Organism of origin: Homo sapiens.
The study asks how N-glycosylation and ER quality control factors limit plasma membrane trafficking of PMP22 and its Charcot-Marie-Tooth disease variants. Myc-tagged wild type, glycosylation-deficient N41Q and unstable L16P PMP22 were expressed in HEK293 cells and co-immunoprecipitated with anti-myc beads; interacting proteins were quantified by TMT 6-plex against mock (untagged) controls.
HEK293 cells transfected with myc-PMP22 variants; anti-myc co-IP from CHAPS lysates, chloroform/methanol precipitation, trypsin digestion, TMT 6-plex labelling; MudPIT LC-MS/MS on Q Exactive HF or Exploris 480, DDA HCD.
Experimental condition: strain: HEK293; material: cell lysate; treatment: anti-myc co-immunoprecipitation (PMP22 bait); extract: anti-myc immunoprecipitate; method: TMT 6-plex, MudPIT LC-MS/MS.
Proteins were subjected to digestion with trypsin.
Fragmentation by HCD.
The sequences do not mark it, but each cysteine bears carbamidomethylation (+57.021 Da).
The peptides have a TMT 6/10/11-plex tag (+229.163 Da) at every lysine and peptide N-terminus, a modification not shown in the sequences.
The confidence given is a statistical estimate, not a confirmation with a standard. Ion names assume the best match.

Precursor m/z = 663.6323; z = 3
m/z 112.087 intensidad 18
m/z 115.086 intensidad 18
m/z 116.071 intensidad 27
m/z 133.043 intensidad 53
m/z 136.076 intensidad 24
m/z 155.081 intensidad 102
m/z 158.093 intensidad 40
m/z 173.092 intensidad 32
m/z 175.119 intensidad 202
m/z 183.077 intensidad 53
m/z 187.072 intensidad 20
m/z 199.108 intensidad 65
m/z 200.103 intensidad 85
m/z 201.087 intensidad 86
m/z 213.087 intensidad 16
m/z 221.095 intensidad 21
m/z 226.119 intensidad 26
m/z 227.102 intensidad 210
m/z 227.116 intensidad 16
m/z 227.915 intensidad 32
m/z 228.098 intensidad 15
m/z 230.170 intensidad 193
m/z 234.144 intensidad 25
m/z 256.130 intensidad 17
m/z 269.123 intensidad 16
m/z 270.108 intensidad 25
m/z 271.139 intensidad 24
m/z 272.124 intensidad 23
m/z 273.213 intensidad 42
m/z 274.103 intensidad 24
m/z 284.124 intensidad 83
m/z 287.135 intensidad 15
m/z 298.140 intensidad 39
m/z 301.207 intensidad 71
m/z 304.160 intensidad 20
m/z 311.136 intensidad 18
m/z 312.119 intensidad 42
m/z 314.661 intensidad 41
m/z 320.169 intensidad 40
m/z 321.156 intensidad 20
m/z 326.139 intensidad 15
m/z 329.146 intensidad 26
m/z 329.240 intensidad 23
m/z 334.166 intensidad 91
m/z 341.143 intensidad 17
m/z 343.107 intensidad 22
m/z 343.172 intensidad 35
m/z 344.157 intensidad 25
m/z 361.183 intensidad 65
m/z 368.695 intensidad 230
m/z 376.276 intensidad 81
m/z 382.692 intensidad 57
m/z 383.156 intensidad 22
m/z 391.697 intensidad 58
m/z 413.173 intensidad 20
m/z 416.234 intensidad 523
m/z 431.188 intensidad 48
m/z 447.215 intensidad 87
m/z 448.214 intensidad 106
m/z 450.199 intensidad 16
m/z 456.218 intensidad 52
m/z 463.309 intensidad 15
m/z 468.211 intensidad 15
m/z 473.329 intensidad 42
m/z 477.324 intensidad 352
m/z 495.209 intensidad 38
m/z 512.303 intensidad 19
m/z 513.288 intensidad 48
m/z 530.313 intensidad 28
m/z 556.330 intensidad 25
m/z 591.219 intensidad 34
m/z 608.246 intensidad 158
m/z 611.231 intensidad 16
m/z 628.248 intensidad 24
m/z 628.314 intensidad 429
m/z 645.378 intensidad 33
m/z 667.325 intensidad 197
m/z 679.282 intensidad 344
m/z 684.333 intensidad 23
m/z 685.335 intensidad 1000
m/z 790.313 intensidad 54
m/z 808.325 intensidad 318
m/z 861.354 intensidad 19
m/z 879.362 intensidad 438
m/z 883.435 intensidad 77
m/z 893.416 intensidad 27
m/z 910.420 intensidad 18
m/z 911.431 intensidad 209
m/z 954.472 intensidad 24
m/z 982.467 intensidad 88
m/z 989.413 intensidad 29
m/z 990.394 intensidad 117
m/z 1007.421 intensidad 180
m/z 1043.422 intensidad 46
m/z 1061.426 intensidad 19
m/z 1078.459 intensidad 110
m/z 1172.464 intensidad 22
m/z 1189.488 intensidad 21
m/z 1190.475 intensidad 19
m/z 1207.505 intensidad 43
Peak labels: {"immonium R-NH3": 112.087, "immonium C(cam)": 133.043, "internal GP": 155.081, "y1-NH3+": 158.093, "internal EA-CO": 173.092, "y1+": 175.119, "internal EA-H2O": 183.077, "internal GE": 187.072, "internal PE-CO": 199.108, "internal AQ": 200.103, "internal EA": 201.087, "internal DP": 213.087, "internal PE": 227.102, "cleaved tag": 230.170, "internal PDG": 270.108, "internal AQA": 271.139, "internal AEA": 272.124, "a1+": 273.213, "internal SGE": 274.103, "internal GPE": 284.124, "y2-NH3+": 287.135, "internal PEA": 298.140, "b1+": 301.207, "y2+": 304.160, "internal EAQ-H2O": 311.136, "internal EAQ": 329.146, "y3-H2O+": 343.172, "y3-NH3+": 344.157, "y3+": 361.183, "b2+": 416.234, "y4-NH3+": 431.188, "y4+": 448.214, "y9-H2O++": 495.209, "b3+": 513.288, "y5-NH3+": 591.219, "y5+": 608.246, "b4+": 628.314, "b5-H2O+": 667.325, "y6+": 679.282, "b5+": 685.335, "y7-H2O+": 790.313, "y7+": 808.325, "y8-H2O+": 861.354, "y8+": 879.362, "a7+": 883.435, "b7-H2O+": 893.416, "b7+": 911.431, "a8+": 954.472, "b8+": 982.467, "y9-H2O+": 989.413, "y9-NH3+": 990.394, "y9+": 1007.421, "y10-NH3+": 1061.426, "y10+": 1078.459, "y11-H2O+": 1189.488, "y11-NH3+": 1190.475, "y11+": 1207.505}
Peptide call: ADPDGPEAQAEACSGER, 0.99
Modified residues: only the fixed ones
Chemical formula: C76[13C]4H126N23[15N]O33S
Monoisotopic mass: 1987.8744 Da
Precursor error: +0.3 ppm
Backbone bonds with an ion: 16 of 16